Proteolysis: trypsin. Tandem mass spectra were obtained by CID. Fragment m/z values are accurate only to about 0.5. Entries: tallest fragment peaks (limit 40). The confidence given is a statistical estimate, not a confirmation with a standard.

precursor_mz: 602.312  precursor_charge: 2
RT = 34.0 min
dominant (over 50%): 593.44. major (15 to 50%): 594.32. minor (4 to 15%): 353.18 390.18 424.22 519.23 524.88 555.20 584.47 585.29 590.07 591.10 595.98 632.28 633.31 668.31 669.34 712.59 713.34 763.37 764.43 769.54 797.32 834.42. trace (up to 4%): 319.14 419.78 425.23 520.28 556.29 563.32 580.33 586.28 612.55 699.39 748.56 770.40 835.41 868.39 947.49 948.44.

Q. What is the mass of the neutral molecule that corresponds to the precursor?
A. In daltons, 1202.609, from (m/z − 1.00728) × 2.

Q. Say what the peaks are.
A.
y(3): 319.14
y(4): 390.18
y(5): 519.23
y(6): 632.28
y(7): 763.37
y(8): 834.42
y(9): 947.49
b(3)-NH3: 353.18
b(4)-NH3: 424.22
b(5)-NH3: 555.20
b(6)-NH3: 668.31
b(7)-NH3: 797.32
b(8)-NH3: 868.39
precursor-H2O^2: 593.44
b(4)-NH3 13C: 425.23
y(5) 13C: 520.28
b(5)-NH3 13C: 556.29
y(6) 13C: 633.31
b(6)-NH3 13C: 669.34
y(7) 13C: 764.43
y(8) 13C: 835.41
y(9) 13C: 948.44

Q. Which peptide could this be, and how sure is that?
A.
1) QQLAMLEASGR (99%)